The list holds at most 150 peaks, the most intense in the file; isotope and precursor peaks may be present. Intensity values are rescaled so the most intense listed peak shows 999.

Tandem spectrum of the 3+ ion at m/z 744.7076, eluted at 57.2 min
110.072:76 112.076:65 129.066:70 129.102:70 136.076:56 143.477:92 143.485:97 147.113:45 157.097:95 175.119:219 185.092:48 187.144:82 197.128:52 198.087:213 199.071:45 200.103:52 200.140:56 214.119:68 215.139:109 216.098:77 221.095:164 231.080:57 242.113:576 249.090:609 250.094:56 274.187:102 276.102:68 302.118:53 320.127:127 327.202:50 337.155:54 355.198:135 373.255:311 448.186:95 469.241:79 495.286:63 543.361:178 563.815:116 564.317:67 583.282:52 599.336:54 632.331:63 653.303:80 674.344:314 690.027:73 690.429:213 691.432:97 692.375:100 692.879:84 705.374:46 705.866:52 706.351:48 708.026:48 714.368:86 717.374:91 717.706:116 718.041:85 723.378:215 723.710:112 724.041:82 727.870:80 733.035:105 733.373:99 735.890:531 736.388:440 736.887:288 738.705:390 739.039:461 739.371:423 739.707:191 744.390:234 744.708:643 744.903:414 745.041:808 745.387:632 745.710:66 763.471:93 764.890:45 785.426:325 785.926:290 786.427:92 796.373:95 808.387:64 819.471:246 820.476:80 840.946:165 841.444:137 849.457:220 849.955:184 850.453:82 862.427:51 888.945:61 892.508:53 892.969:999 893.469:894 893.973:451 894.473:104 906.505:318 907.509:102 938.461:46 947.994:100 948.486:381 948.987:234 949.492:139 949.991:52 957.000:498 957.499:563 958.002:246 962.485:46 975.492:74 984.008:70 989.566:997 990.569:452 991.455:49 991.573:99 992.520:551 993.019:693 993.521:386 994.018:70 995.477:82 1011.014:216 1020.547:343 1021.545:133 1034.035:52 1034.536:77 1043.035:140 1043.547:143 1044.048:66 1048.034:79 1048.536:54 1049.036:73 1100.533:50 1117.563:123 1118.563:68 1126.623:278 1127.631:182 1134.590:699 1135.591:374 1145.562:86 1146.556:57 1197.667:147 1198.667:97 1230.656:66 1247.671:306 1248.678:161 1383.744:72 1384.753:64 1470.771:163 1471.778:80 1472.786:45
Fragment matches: 892.969 y14++ | 989.566 y7 | 893.469 y14++ 13C | 745.041 p+++ 13C | 993.019 y16++ 13C | 744.708 p+++ | 249.090 b2 | 957.499 y15++ 13C | 992.520 y16++ | 735.890 y11++ | 957.000 y15++ | 739.039 p-H2O+++ 13C | 990.569 y7 13C | 893.973 y14++ 13C2 | 736.388 y11++ 13C | 739.371 p-H2O+++ 13C2 | 738.705 p-H2O+++ | 993.521 y16++ 13C2 | 948.486 y15-NH3++ | 785.426 y12++ | 785.926 y12++ 13C | 736.887 y11++ 13C2 | 1126.623 y8 | 958.002 y15++ 13C2 | 948.987 y15-NH3++ 13C | 849.457 y13++ | 175.119 y1 | 723.378 p-CH4SO+++ | 198.087 int QS-H2O | 739.707 p-H2O+++ 13C3 | 849.955 y13++ 13C | 1127.631 y8 13C | 840.946 y13-NH3++ | 221.095 a2 | 1470.771 y11 | 1197.667 y9 | 1043.035 y17++ | 949.492 y15-NH3++ 13C2 | 841.444 y13-NH3++ 13C | 320.127 b3 | 563.815 y8++ | 723.710 p-CH4SO+++ 13C | 894.473 y14++ 13C3 | 692.375 y10++ | 947.994 y15-H2O++ | 991.573 y7 13C2 | 1198.667 y9 13C | 448.186 b4 | 763.471 y5 | 786.427 y12++ 13C2 | 692.879 y10++ 13C | 850.453 y13++ 13C2 | 724.041 p-CH4SO+++ 13C2 | 1471.778 y11 13C | 1034.536 y17-NH3++ | 216.098 int QS | 110.072 imm(H) | 1383.744 y10 | 984.008 y16-NH3++ | 994.018 y16++ 13C3 | 564.317 y8++ 13C | 1384.753 y10 13C | 495.286 y7++ | 231.080 b2-H2O | 250.094 b2 13C | 136.076 imm(Y) | 599.336 y9++ | 302.118 b3-H2O | 892.508 y6 | 200.103 int AQ | 949.991 y15-NH3++ 13C3 | 1034.035 y17-H2O++ | 185.092 b2-CH4SO | 1472.786 y11 13C2
Top candidate: M[+15.9949]TAQSQVSWAHPEYIK[+27.9949]RR
Posterior probability: 0.85
Close rivals: none found
Chemical formula: C97H150N30O29S
Monoisotopic mass: 2231.0906 Da
Precursor mass error: +4.7 ppm
Share of listed intensity explained: 64%
Bond coverage: 14 of 17
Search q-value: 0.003
Protein: Zinc finger protein sdc-3 (sdc-3, P34706)
Order not fixed by the main ion series: Y14-R17

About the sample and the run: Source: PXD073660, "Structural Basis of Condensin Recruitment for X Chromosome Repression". The sample was sourced from Caenorhabditis elegans. Experimental condition: treatment: BS3 cross-linking; dose: 0.5 mM BS3; extract: in-gel trypsin digest of cross-linked bands. Protease: trypsin. The instrument in this experiment was Orbitrap Ascend.